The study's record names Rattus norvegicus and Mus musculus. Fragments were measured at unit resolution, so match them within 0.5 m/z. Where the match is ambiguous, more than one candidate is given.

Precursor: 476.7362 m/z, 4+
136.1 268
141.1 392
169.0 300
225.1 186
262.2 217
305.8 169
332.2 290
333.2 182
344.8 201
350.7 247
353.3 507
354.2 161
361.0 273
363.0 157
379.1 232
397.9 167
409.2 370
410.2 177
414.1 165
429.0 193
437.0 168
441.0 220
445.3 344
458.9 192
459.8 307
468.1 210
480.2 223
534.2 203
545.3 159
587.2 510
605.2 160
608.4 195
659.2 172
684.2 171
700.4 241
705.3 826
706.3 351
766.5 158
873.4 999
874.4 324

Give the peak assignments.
{"873.4": "y8", "705.3": "y6", "587.2": "b5", "353.3": "y6²⁺", "409.2": "y3", "706.3": "y6 iso1", "874.4": "y8 iso1", "136.1": "immonium Y", "350.7": "b6²⁺", "700.4": "b6", "480.2": "y4", "608.4": "y5", "225.1": "b2", "659.2": "y12²⁺"}

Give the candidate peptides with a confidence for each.
HSM[+15.9949]TNLPAYPAPQAPHR, confident, 99%

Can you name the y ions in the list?
y3, y4, y5, y6, y8 and y12.

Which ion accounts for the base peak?
What appears at m/z 873.4 is y8, namely the last 8 residues (PAPQAPHR), charge 1+.